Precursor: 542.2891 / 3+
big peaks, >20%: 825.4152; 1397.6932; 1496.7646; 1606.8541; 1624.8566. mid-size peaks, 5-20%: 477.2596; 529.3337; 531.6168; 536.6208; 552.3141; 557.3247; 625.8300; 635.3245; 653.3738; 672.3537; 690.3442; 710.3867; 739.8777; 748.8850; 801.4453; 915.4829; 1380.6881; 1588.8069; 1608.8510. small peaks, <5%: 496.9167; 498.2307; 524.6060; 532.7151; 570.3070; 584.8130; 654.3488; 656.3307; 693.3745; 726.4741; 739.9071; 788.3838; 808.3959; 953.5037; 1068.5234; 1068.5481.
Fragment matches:
ion	m/z
y4	552.3141
y5 +T	653.3738
y6 +G	710.3867
y7 +N(deam)	825.4152
y8 +K	953.5037
y8^2	477.2596
y9 +D	1068.5234
y12 +ETV	1397.6932
y13 +V	1496.7646
y13^2	748.8850
b5	557.3247
b6 +D	672.3537
b8 +KN(deam)	915.4829
y7-NH3	808.3959
y11-H2O^2	625.8300
y12-NH3	1380.6881
y12-H2O^2	690.3442
y13-H2O^2	739.8777
b6-H2O	654.3488
a5	529.3337
precursor-NH3^3	536.6208
precursor	1624.8566
Sequences that fit:
1) KVETVDKN(deam)GTTLYR, 99%
Calculated monoisotopic mass: 1623.8468 Da; Precursor error: -0.8 ppm; Share of listed intensity explained: 77%; Cleavages seen: 8 of 13; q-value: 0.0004; From protein: Cell division protein FtsN (ftsN, B8GX61); Residues: 224-237; Taxon: Caulobacter vibrioides; Observed mass: 1623.845 Da

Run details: The sample is from Caulobacter vibrioides NA1000. Conditions of this sample: strain: NA1000; medium: PYE. The proteins underwent trypsin digestion. Source instrument: timsTOF Pro.